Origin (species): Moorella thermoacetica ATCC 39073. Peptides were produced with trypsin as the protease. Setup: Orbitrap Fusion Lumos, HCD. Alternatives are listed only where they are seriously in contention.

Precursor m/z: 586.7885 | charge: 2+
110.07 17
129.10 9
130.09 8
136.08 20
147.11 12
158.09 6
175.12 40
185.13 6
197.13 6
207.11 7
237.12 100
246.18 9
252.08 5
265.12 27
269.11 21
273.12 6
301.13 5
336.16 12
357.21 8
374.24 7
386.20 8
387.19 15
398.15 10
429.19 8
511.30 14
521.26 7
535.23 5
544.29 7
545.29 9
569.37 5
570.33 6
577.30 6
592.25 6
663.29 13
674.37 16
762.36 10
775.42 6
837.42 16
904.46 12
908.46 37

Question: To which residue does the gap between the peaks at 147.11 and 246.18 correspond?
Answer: That is a gap of 99.07, so it matches valine (V) (residue mass 99.07).

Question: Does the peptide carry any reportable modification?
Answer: No, none to report.

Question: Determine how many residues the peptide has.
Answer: 10 amino acid residues.

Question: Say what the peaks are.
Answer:
mz,ion
147.11,y1 +K
246.18,y2 +V
775.42,y7
904.46,y8 +E
521.26,y9++ +H
269.11,b2 +MH
398.15,b3 +E
129.10,y1-H2O
130.09,y1-NH3
357.21,y3-H2O
110.07,H immonium

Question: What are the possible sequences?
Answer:
1. MHEITDAEVK | probable, 90%

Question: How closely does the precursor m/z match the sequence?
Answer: Theoretical m/z 586.7844; mass error +6.9 ppm.

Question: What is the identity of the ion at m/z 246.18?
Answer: For m/z 246.18, the assignment is y2: the last 2 residues (VK), charge 1+.